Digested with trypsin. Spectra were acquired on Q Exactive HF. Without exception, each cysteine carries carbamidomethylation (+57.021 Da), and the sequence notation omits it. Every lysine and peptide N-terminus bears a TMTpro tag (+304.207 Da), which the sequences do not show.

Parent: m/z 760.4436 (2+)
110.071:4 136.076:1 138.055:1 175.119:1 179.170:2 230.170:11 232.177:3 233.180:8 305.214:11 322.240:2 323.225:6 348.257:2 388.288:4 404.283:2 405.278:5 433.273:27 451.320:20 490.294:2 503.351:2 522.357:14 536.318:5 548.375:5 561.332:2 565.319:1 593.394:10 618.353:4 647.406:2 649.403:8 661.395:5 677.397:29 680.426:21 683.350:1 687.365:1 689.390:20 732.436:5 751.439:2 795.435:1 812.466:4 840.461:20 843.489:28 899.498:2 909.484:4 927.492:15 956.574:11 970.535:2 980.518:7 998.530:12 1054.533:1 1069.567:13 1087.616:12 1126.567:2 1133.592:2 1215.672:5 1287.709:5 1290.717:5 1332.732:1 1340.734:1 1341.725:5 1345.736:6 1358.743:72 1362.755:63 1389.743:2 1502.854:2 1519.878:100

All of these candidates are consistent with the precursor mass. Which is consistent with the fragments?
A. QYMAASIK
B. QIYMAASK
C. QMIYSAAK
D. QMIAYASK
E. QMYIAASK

Which one? C, QMIYSAAK. b and y ions matched: 4 for A, 6 for B, 13 for C, 7 for D and 7 for E.

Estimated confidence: 99%
Ion assignments: 136.076: immonium Y, 305.214: cleaved tag, 405.278: a1, 433.273: b1, 451.320: y1, 522.357: y2, 536.318: a2, 593.394: y3, 649.403: a3, 677.397: b3, 680.426: y4, 751.439: precursor-H2O++, 812.466: a4, 840.461: b4, 843.489: y5, 899.498: a5, 909.484: b5-H2O, 927.492: b5, 956.574: y6, 970.535: a6, 980.518: b6-H2O, 998.530: b6, 1069.567: b7, 1087.616: y7, 1519.878: precursor